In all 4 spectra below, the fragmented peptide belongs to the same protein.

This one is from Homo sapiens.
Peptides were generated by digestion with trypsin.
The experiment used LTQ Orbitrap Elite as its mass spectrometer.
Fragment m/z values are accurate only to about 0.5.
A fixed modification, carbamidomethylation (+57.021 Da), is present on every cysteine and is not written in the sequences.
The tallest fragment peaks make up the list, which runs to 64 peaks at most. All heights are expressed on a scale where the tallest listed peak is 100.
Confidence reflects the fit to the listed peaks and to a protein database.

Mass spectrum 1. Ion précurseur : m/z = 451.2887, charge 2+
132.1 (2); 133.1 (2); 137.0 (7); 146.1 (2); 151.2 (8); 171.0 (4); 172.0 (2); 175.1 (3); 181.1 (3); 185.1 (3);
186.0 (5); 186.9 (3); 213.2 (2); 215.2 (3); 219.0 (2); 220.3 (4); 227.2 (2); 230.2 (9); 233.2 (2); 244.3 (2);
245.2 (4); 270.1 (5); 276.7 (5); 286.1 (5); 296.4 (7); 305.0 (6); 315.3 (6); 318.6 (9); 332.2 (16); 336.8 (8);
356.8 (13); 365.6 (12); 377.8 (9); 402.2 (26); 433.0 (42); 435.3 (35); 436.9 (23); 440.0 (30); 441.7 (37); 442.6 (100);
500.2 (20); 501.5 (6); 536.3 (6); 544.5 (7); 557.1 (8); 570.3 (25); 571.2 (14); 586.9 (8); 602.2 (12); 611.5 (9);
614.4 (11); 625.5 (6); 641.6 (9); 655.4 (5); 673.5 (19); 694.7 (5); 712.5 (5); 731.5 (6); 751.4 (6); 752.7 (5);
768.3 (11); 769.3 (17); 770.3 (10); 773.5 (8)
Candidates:
1. K[Label:2H(4)]GAAPAPPGK[Label:2H(4)] (very strong, 99%)
Peak annotations:
151.2 y1
402.2 y4
570.3 y6
356.8 y8^2+
769.3 y9
332.2 b4
500.2 b6
751.4 b9
133.1 y1-H2O
315.3 b4-NH3
233.2 a3
442.6 precursor-H2O^2+
770.3 y9 isotope

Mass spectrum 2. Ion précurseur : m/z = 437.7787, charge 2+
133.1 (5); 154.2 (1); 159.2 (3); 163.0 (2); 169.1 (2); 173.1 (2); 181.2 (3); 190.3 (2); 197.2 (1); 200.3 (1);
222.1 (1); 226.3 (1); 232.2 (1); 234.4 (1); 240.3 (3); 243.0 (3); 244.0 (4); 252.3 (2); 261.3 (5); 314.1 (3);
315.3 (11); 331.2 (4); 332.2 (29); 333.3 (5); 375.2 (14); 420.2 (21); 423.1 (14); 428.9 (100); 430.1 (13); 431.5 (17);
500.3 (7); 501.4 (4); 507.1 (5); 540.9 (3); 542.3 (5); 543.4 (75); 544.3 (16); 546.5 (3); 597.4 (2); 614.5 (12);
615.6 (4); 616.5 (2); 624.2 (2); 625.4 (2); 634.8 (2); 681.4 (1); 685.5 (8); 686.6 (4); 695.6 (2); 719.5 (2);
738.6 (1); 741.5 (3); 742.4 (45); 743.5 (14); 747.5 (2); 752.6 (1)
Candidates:
1. K[Label:2H(4)]GAAPAPPR[Label:13C(6)] (very strong, 99%)
Peak annotations:
181.2 y1
375.2 y3
543.4 y5
614.5 y6
685.5 y7
742.4 y8
332.2 b4
500.3 b6
173.1 b2-NH3
243.0 b3-H2O
314.1 b4-H2O
315.3 b4-NH3
428.9 precursor-H2O^2+
544.3 y5 isotope
615.6 y6 isotope
686.6 y7 isotope
743.5 y8 isotope

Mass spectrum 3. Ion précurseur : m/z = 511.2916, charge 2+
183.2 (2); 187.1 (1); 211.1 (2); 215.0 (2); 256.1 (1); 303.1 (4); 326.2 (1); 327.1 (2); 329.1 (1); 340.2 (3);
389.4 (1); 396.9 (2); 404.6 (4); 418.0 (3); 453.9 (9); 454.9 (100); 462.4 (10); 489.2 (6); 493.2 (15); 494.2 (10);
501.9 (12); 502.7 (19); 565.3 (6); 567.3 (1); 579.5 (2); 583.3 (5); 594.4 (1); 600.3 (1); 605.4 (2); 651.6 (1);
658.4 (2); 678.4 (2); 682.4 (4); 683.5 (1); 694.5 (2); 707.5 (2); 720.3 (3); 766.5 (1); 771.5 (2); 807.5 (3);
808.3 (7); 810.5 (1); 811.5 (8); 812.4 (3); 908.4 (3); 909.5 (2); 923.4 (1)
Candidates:
1. LPEVQQATK[Label:13C(6)15N(2)] (very strong, 99%)
Peak annotations:
327.1 y3
583.3 y5
682.4 y6
811.5 y7
908.4 y8
454.9 y8^2+
211.1 b2
340.2 b3
565.3 y5-H2O
501.9 precursor-H2O^2+
683.5 y6 isotope
812.4 y7 isotope

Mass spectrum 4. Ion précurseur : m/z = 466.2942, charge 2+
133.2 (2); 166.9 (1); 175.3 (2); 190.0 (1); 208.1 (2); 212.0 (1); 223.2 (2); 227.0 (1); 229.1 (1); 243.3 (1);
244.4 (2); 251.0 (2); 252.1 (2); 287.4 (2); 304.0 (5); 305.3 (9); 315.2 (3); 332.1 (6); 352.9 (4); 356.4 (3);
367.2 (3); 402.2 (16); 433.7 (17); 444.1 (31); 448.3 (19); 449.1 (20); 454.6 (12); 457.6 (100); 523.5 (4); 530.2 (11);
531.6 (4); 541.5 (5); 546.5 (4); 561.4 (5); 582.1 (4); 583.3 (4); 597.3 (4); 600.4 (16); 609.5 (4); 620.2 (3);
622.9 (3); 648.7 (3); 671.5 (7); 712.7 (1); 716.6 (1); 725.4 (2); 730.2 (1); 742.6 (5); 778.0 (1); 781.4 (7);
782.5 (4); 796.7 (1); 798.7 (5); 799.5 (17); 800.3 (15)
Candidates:
1. K[Label:2H(4)]GAAPTPPGK[Label:2H(4)] (very strong, 99%)
Peak annotations:
305.3 y3
402.2 y4
600.4 y6
671.5 y7
742.6 y8
799.5 y9
332.1 b4
530.2 b6
583.3 y6-NH3
315.2 b4-NH3
609.5 b7-H2O
457.6 precursor-H2O^2+

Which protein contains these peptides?
Treacle protein (TCOF1, Q13428).

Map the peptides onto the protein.
KGAAPAPPGK (384-393), KGAAPAPPR (449-457), KGAAPTPPGK (909-918), LPEVQQATK (1130-1138).

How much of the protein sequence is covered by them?
A total of 38 of 1488 residues (3%).